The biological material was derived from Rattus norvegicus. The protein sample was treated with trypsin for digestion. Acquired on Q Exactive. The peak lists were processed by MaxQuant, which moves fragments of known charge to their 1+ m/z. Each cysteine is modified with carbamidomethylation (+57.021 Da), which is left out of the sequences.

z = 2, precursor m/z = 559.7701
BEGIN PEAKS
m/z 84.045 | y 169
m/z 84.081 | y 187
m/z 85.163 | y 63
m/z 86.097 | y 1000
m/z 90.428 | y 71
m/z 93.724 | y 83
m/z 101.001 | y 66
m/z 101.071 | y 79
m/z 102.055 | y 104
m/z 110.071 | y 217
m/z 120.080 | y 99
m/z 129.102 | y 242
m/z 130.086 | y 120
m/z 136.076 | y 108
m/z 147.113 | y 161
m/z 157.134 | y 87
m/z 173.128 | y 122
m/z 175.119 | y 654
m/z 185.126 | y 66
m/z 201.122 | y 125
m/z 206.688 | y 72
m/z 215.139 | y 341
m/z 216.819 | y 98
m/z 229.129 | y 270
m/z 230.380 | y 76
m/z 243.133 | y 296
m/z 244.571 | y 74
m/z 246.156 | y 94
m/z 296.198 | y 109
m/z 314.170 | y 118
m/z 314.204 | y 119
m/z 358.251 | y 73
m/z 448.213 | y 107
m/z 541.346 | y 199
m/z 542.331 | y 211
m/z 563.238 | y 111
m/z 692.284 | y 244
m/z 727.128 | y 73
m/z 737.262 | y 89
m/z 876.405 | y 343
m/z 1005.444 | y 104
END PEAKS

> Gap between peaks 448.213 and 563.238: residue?
Subtraction gives 115.025, which matches the residue mass of aspartate (D) (115.027).

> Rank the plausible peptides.
LEAIEDDSAR, probability 0.99

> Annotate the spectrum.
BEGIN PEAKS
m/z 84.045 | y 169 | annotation Imm-E-H2O
m/z 84.081 | y 187 | annotation ?
m/z 85.163 | y 63 | annotation ?
m/z 86.097 | y 1000 | annotation Imm-L/I
m/z 90.428 | y 71 | annotation ?
m/z 93.724 | y 83 | annotation ?
m/z 101.001 | y 66 | annotation ?
m/z 101.071 | y 79 | annotation ?
m/z 102.055 | y 104 | annotation Imm-E
m/z 110.071 | y 217 | annotation ?
m/z 120.080 | y 99 | annotation ?
m/z 129.102 | y 242 | annotation ?
m/z 130.086 | y 120 | annotation ?
m/z 136.076 | y 108 | annotation ?
m/z 147.113 | y 161 | annotation ?
m/z 157.134 | y 87 | annotation int. AI-CO
m/z 173.128 | y 122 | annotation ?
m/z 175.119 | y 654 | annotation y1
m/z 185.126 | y 66 | annotation int. AI
m/z 201.122 | y 125 | annotation ?
m/z 206.688 | y 72 | annotation ?
m/z 215.139 | y 341 | annotation a2
m/z 216.819 | y 98 | annotation ?
m/z 229.129 | y 270 | annotation y2-NH3
m/z 230.380 | y 76 | annotation ?
m/z 243.133 | y 296 | annotation b2
m/z 244.571 | y 74 | annotation ?
m/z 246.156 | y 94 | annotation y2
m/z 296.198 | y 109 | annotation ?
m/z 314.170 | y 118 | annotation b3
m/z 314.204 | y 119 | annotation ?
m/z 358.251 | y 73 | annotation ?
m/z 448.213 | y 107 | annotation y4
m/z 541.346 | y 199 | annotation ?
m/z 542.331 | y 211 | annotation ?
m/z 563.238 | y 111 | annotation y5
m/z 692.284 | y 244 | annotation y6
m/z 727.128 | y 73 | annotation ?
m/z 737.262 | y 89 | annotation ?
m/z 876.405 | y 343 | annotation y8
m/z 1005.444 | y 104 | annotation y9
END PEAKS

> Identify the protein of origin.
Ubiquitin carboxyl-terminal hydrolase (Usp14, Q5U2N2), residues 215 to 224.

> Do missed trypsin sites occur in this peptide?
Zero missed sites.

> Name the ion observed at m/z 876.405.
The peak at m/z 876.405 belongs to y8, i.e. the last 8 residues (AIEDDSAR), charge 1+.